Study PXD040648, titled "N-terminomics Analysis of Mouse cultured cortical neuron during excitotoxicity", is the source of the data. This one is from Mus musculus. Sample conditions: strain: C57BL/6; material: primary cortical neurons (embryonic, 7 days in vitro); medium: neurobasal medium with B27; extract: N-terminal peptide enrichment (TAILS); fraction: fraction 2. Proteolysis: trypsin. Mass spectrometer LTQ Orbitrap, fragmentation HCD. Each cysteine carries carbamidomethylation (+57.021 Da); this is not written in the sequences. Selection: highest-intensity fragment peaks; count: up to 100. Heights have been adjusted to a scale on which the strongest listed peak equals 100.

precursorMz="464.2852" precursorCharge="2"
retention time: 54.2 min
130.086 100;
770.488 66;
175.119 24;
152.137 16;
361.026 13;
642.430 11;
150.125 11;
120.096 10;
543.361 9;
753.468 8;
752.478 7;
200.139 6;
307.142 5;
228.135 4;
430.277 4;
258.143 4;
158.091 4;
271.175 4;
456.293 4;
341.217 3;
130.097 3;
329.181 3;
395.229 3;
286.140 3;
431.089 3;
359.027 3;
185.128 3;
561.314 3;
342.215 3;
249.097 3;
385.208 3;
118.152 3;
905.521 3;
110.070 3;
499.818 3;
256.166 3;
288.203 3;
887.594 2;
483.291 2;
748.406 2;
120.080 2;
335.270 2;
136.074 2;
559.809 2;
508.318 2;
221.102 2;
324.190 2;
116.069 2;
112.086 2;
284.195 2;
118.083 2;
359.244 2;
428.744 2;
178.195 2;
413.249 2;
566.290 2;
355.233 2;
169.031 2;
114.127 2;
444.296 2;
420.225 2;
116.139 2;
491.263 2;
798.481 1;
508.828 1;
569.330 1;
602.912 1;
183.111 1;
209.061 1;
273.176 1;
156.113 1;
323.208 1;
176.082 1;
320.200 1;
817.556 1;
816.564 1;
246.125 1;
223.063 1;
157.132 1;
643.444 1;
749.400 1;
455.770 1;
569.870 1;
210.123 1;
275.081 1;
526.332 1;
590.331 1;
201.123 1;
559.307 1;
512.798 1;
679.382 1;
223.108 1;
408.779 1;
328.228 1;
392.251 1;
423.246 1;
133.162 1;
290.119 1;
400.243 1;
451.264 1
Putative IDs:
* [+28.0313]-EQVIAALR - 45%
* [+28.0313]-EQVLAAIR - 45%
Mass alone cannot separate the I and L versions.
Neutral mass: 926.556 Da
Fragment ions, assuming the first: 130.09 [a_1] | 770.49 [y_7] | 175.12 [y_1] | 642.43 [y_6] | 543.36 [y_5] | 753.47 [y_7-NH3] | 200.14 [int(QV-CO)] | 228.14 [int(QV)] | 430.28 [y_4] | 258.14 [a_2] | 158.09 [y_1-NH3] | 271.18 [y_2-NH3] | 341.22 [int(QVI)] | 286.14 [b_2] | 185.13 [int(IA)] | 342.22 [y_3-NH3] | 385.21 [b_3] | 256.17 [int(IAA)] | 288.20 [y_2] | 112.09 [immonium R-NH3] | 284.20 [int(VIA)] | 359.24 [y_3] | 413.25 [y_4-NH3] | 355.23 [int(VIAA)] | 569.33 [b_5] | 157.13 [int(IA-CO)] | 455.77 [parent-NH3 2+] | 526.33 [y_5-NH3]